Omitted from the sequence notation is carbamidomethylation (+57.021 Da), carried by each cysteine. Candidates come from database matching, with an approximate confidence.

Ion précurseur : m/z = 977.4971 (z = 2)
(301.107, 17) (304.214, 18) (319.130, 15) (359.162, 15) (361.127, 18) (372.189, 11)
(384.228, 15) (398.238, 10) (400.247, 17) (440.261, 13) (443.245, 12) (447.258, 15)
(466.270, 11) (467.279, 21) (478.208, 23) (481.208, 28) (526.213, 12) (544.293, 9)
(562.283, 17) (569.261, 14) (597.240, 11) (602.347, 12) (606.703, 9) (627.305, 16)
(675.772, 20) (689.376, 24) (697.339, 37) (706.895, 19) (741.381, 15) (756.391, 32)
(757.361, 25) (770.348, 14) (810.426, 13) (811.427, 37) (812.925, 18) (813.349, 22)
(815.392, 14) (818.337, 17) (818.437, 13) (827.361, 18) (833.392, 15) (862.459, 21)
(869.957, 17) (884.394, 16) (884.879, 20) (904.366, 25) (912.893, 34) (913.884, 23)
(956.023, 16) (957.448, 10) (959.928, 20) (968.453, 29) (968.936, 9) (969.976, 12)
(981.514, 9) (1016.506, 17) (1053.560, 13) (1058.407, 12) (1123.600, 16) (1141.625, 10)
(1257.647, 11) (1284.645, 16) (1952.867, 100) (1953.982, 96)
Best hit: DTLITQCAQILACYRK (fairly high)
Formula: C83H140N24O26S2; Theoretical neutral mass: 1952.9812 Da; Share of listed intensity explained: 16%; Cleavages seen: 6 of 15; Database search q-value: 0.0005; Order not shown by the fragments: D1-L3, Q6-I10, A12-C13, Y14-K16
Matched peaks: b4 (443.245), y3 (466.270), b5 (544.293), y5 (697.339), y6 (810.426), y13^2 (812.925), b11 (1257.647), parent (1953.982)

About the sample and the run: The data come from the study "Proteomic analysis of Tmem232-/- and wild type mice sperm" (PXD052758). Sample organism: Mus musculus. Conditions of this sample: material: sperm from caudal epididymis; time: 8 weeks old; multiplexed genotypes: Tmem232 knockout and wild type. Enzyme used for proteolysis: trypsin. The experiment used timsTOF Pro as its mass spectrometer. Note that fragments of known charge are reported as if singly charged.